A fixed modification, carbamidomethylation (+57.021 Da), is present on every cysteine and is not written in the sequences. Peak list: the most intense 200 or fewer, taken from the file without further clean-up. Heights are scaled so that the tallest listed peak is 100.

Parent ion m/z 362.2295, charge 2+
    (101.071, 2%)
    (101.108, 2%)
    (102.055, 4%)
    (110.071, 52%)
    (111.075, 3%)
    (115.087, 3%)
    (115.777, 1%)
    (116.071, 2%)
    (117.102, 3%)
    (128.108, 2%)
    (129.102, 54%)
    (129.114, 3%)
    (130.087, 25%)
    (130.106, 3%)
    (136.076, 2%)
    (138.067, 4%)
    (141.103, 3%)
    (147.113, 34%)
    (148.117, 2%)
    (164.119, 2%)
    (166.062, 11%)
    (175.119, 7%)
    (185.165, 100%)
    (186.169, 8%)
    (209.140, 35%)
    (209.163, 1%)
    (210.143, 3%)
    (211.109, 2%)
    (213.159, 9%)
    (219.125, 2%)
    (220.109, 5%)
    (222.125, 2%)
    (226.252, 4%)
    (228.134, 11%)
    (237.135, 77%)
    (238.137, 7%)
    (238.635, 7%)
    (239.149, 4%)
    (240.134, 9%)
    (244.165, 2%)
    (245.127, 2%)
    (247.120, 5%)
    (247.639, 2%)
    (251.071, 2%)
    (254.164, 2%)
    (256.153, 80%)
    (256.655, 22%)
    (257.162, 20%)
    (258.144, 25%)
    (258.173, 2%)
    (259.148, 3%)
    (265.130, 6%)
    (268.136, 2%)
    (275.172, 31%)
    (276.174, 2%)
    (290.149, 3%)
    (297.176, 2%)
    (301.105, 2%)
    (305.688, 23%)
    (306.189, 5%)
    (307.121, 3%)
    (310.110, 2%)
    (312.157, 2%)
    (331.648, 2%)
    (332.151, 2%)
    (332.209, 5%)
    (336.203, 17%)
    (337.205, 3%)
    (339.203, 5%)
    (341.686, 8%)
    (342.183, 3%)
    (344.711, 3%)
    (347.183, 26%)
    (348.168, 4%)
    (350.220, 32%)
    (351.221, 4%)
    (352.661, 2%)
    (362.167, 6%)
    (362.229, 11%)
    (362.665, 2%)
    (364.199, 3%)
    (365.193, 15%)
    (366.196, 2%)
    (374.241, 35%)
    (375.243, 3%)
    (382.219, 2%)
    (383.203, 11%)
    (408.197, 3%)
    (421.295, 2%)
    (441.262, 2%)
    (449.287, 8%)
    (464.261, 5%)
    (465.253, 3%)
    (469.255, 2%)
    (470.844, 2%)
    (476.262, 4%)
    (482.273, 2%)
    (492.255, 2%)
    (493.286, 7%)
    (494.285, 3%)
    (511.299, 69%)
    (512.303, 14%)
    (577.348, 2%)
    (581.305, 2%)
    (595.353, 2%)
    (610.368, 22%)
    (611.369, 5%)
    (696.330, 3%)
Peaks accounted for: y1 +K 147.11; y3 +AG 275.17; y4 +V 374.24; y5 +H 511.30; y5^2 256.15; b2 +VI 213.16; b3 +H 350.22; b4 +V 449.29; b6 +AG 577.35; y1-H2O 129.10; y1-NH3 130.09; y3-H2O 257.16; y3-NH3 258.14; y5-NH3^2 247.64; b3-H2O 332.21; a2 185.17; a4 421.30; prec^2 362.23; int HV-CO 209.14; int VAG 228.13; int HV 237.14; int HVAG 365.19; immonium K 101.11; immonium H 110.07; immonium H iso1 111.08; y1-H2O iso1 130.11; y1 iso1 148.12; a2 iso1 186.17; int HV-CO iso1 210.14; int HV iso1 238.14; y5^2 iso1 256.66; y3-NH3 iso1 259.15; y3 iso1 276.17; b3 iso1 351.22; int HVAG iso1 366.20; y4 iso1 375.24; y5 iso1 512.30
Leading candidate: VIHVAGK
Conf.: 0.65
Also possible: IVHVAGK (0.10)
These differ by one swap of neighbours.
Measured neutral mass: 722.444 Da

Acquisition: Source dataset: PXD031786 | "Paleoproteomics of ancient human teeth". The sample derives from Homo sapiens. Conditions of this sample: material: ancient tooth. The protein sample was treated with trypsin for digestion. Spectrometer: Orbitrap Exploris 480.